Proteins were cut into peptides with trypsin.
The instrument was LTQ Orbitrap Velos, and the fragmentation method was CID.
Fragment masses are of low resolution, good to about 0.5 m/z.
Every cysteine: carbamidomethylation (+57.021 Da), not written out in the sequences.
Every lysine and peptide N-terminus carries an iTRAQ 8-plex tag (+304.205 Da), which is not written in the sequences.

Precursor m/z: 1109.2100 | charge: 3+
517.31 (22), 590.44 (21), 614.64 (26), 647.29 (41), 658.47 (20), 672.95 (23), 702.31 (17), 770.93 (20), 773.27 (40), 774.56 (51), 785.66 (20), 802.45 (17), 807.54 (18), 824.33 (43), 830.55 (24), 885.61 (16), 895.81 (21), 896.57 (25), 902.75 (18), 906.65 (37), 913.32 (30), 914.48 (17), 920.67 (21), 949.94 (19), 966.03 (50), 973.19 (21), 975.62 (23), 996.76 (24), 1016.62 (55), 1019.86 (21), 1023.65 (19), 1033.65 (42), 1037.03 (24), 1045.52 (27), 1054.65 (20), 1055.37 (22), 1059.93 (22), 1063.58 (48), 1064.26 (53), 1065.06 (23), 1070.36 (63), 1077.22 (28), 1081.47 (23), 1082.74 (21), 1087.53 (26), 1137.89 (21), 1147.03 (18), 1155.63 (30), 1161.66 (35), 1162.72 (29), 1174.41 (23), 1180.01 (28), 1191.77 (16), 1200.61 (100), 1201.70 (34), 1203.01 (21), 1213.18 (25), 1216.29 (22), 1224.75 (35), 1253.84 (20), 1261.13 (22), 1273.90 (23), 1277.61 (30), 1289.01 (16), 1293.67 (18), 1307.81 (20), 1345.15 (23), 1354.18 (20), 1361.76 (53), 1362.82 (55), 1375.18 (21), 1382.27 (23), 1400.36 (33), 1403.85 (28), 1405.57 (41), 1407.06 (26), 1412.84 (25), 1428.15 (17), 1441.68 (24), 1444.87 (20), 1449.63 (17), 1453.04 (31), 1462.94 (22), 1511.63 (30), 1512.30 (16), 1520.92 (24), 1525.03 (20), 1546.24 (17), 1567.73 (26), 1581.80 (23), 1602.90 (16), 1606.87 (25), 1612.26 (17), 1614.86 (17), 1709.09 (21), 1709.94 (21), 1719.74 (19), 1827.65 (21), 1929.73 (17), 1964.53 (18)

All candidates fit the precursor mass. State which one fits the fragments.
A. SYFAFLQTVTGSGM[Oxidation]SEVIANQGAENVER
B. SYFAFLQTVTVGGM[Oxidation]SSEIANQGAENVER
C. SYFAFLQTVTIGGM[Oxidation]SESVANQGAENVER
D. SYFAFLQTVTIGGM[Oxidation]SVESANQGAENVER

Answer: A
Looking at matched b and y ions, we get 19 for A, 17 for B, 17 for C and 17 for D.

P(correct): 99%
Peak labels:
y4 517.31
y7 774.56
y9 1016.62
y10 1087.53
y11 1200.61
y16 1719.74
y22++ 1147.03
y24++ 1277.61
b3 702.31
b6 1033.65
b7 1161.66
b9 1361.76
b12 1606.87
b17++ 1063.58
b19++ 1155.63
b24++ 1405.57
b17-H2O++ 1054.65
b7 13C 1162.72
y11 13C 1201.70
b9 13C 1362.82